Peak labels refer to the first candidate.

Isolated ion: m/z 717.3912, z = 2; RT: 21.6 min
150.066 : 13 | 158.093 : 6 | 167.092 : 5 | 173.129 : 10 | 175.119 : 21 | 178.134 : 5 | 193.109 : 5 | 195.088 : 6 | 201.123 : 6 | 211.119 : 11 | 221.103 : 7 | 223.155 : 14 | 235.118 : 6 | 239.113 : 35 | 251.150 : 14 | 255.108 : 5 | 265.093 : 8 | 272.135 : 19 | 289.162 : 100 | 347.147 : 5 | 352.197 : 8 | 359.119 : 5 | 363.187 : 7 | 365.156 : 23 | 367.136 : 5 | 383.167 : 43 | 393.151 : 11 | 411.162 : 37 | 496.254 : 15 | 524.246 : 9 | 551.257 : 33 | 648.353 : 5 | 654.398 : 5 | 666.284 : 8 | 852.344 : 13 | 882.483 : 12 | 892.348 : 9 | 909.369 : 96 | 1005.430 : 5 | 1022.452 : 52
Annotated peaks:
173.129,a2
201.123,b2
363.187,y3
648.353,y6
882.483,y8
Assignment: SLLHTPHTLASEK [low]
Neutral mass: 1432.768 Da

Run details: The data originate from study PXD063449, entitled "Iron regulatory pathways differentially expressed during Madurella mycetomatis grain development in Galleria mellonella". Species of origin: Madurella mycetomatis. Sample details: strain: MM55; material: mycelia; treatment: iron limitation; time: 7 days; medium: iron-deplete yeast nitrogen base with glucose and glutamine, pH 6.5; extract: SDS lysate, FASP tryptic digest. Proteins were digested with trypsin. Spectra from Q Exactive, fragmentation method HCD.